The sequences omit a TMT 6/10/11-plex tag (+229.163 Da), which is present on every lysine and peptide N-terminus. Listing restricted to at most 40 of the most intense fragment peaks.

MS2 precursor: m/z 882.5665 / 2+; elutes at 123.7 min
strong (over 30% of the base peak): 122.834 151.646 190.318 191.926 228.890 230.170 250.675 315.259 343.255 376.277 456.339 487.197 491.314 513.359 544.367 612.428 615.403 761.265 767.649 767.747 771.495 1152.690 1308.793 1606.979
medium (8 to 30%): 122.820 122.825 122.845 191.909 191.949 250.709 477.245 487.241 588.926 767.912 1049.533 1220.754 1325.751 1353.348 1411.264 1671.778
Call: LIGVGPNIGVAPAK
Estimated confidence: 99%
Molecular formula: C76[13C]8H144N18[15N]2O20
Share of listed intensity explained: 42%
Order taken from the database: G5-I8, G9-V10, P12-A13
Explained peaks:
y1 376.277
y3 544.367
y4 615.403
y6 771.495
y10 1152.690
y12 1308.793
b1 343.255
b2 456.339
b3 513.359
b4 612.428
b11 1220.754
a1 315.259
intact tag 230.170

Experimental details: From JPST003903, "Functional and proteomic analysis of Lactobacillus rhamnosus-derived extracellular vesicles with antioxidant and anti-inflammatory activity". The origin of the sample is Lacticaseibacillus rhamnosus. Sample details: strain: BS-Pro-8 (KCTC 15876BP); material: bacterial vesicles (extracellular vesicles and cell-derived vesicles, pooled); method: TMT 6-plex, nano-LC C18, Orbitrap Exploris 480; tmt channels: extracellular vesicles and cell-derived vesicles. enzyme=trypsin. Note that fragmentation was by HCD.